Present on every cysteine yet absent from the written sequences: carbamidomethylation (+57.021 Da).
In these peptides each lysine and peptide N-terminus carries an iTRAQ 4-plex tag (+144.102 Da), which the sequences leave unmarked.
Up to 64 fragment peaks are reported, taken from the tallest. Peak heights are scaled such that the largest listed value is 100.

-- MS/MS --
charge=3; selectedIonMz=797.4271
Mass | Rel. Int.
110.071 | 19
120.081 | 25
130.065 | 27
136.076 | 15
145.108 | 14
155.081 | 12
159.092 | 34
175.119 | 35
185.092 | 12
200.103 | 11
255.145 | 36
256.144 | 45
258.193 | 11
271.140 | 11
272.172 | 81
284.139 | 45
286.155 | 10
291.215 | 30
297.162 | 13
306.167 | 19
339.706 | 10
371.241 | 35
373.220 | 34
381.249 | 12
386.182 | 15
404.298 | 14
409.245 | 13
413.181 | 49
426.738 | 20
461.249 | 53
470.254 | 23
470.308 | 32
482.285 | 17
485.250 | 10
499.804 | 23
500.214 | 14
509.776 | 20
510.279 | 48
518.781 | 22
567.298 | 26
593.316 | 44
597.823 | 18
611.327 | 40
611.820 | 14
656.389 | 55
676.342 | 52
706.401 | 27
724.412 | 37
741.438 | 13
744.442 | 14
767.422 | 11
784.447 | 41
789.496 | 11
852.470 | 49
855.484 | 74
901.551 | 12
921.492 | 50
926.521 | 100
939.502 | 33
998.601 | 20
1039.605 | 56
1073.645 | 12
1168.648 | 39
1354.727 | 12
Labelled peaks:
175.119  y1
272.172  y2
371.241  y3
470.308  y4
656.389  y5
784.447  y6
855.484  y7
926.521  y8
1039.605  y9
1168.648  y10
1354.727  y11
258.193  b1
373.220  b2
510.279  b3
611.327  b4
306.167  b4^2
724.412  b5
852.470  b6
426.738  b6^2
939.502  b7
470.254  b7^2
518.781  b8^2
611.820  b9^2
676.342  b10^2
255.145  y2-NH3
767.422  y6-NH3
593.316  b4-H2O
297.162  b4-H2O^2
706.401  b5-H2O
921.492  b7-H2O
461.249  b7-H2O^2
509.776  b8-H2O^2
482.285  a3
185.092  internal SP
200.103  internal AQ
256.144  internal PW-CO
271.140  internal AAQ
284.139  internal PW
286.155  internal WV
386.182  internal AQW
413.181  internal PWE
485.250  internal AQWV
500.214  internal SPWE
110.071  H immonium
159.092  W immonium
145.108  whole tag
Call: LDHTLQSPWEIAAQWVVPR
Confidence: confident
Mods: only the fixed ones
Chemical formula: C108[13C]3H168N29[15N]O29
Theoretical neutral mass: 2389.2664 Da
Mass error: -2.9 ppm
Bonds covered: 18 of 18
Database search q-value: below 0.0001
Source protein: Glycosaminoglycan xylosylkinase (Fam20b, Q8VCS3)
Protein positions: 56-74

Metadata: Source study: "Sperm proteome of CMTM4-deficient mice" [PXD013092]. The specimen is from Mus musculus. Experimental condition: material: sperm; itraq mix: Cmtm4 knockout and wild type. Digestion of the proteins employed trypsin. Mass spectrometer used: Q Exactive.